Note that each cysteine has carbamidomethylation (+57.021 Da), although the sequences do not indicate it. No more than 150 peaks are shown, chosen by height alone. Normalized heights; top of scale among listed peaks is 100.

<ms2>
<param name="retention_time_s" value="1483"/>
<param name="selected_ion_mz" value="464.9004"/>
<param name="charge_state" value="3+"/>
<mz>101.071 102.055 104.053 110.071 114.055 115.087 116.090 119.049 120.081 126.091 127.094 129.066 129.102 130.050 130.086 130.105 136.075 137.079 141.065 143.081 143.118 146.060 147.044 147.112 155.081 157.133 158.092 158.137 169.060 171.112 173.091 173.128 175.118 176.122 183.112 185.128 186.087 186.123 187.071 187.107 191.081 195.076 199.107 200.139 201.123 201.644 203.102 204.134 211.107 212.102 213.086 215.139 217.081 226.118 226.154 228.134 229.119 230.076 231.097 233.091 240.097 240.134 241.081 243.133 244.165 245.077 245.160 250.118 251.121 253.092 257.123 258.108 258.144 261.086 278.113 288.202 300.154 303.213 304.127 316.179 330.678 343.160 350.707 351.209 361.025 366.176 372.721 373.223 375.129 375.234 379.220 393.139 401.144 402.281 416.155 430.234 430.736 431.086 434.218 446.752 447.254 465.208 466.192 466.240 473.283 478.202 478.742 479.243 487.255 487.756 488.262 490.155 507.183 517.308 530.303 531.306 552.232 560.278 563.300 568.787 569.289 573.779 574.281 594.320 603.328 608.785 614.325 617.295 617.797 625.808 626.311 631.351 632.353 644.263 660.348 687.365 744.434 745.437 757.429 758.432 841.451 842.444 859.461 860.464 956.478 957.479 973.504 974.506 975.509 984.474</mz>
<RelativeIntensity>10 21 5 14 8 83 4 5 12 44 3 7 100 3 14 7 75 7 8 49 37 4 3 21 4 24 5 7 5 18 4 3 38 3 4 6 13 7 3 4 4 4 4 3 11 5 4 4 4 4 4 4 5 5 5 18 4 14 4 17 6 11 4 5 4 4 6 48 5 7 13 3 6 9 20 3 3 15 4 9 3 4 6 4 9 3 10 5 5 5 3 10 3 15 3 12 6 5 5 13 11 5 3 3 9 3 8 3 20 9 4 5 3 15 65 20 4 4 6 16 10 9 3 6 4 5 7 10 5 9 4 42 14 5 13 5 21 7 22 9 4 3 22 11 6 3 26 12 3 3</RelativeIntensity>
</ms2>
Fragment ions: {"175.12": "y1", "303.21": "y2", "402.28": "y3", "201.64": "y3 2+", "517.31": "y4", "631.35": "y5", "316.18": "y5 2+", "744.43": "y6", "372.72": "y6 2+", "859.46": "y7", "430.23": "y7 2+", "973.50": "y8", "487.26": "y8 2+", "568.79": "y9 2+", "625.81": "y10 2+", "143.08": "b2", "257.12": "b3", "158.09": "y1-NH3", "614.33": "y5-NH3", "841.45": "y7-H2O", "956.48": "y8-NH3", "478.74": "y8-NH3 2+", "560.28": "y9-NH3 2+", "617.30": "y10-NH3 2+", "240.10": "b3-NH3", "115.09": "a2", "343.16": "int. NDI", "393.14": "int. YND", "507.18": "int. NYND", "136.08": "immonium Y", "116.09": "a2 13C", "137.08": "immonium Y 13C", "176.12": "y1 13C", "373.22": "y6 2+ 13C", "430.74": "y7 2+ 13C", "479.24": "y8-NH3 2+ 13C", "487.76": "y8 2+ 13C", "488.26": "y8 2+ 13C2", "569.29": "y9 2+ 13C", "617.80": "y10-NH3 2+ 13C", "626.31": "y10 2+ 13C", "632.35": "y5 13C", "745.44": "y6 13C", "860.46": "y7 13C", "957.48": "y8-NH3 13C", "974.51": "y8 13C", "975.51": "y8 13C2"}
Candidates:
* AANYNDINDVKR: 0.99
Precursor error: +0.0 ppm
Explained intensity: 41%
Taxon: Homo sapiens
Precursor neutral mass: 1391.679 Da
Order taken from the database: none

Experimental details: Sample origin: Homo sapiens. Conditions of this sample: method: strong cation exchange fractionation; extract: strong cation exchange peptide fraction; fraction: SCX fraction 4. MS/MS fragmentation: HCD.